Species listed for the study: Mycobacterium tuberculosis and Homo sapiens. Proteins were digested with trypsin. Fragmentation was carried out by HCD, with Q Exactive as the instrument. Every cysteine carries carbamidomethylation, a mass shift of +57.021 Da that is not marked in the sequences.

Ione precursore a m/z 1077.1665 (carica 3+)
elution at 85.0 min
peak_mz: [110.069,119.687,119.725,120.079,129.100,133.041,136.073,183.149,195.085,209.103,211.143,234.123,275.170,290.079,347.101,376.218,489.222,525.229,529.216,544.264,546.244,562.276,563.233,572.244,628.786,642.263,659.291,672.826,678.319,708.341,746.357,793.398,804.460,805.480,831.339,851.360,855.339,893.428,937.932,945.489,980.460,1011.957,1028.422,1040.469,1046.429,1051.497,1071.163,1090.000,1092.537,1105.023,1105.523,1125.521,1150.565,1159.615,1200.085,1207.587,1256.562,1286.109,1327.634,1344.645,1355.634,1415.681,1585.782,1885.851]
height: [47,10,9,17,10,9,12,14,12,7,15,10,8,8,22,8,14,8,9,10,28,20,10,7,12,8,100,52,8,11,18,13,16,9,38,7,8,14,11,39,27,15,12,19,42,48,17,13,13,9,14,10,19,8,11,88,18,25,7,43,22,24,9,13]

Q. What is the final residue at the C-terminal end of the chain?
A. Arginine [R].

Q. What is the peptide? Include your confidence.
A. RGGICN(deam)GDGGTPLVCEGLAHGVASFSLGPCGR (almost certain)

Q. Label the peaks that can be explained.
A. [(489.222, "y4"), (546.244, "y5"), (746.357, "y7"), (893.428, "y8"), (980.460, "y9"), (1051.497, "y10"), (1150.565, "y11"), (1207.587, "y12"), (1344.645, "y13"), (672.826, "y13²⁺"), (1415.681, "y14"), (708.341, "y14²⁺"), (1585.782, "y16"), (793.398, "y16²⁺"), (937.932, "y18²⁺"), (1092.537, "y21²⁺"), (1200.085, "y24²⁺"), (544.264, "b5"), (659.291, "b6"), (831.339, "b8"), (1046.429, "b11"), (572.244, "b12²⁺"), (1256.562, "b13"), (628.786, "b13²⁺"), (1355.634, "b14"), (678.319, "b14²⁺"), (851.360, "b17²⁺"), (1885.851, "b19"), (1011.957, "b20²⁺"), (1040.469, "b21²⁺"), (1090.000, "b22²⁺"), (1125.521, "b23²⁺"), (529.216, "y5-NH3"), (642.263, "b6-NH3"), (1028.422, "b11-H2O"), (563.233, "b12-H2O²⁺"), (1327.634, "a14"), (1071.163, "p-H2O³⁺"), (183.149, "int. PL-CO"), (209.103, "int. AH"), (211.143, "int. PL"), (290.079, "int. CE"), (347.101, "int. CEG"), (110.069, "H immonium"), (120.079, "F immonium")]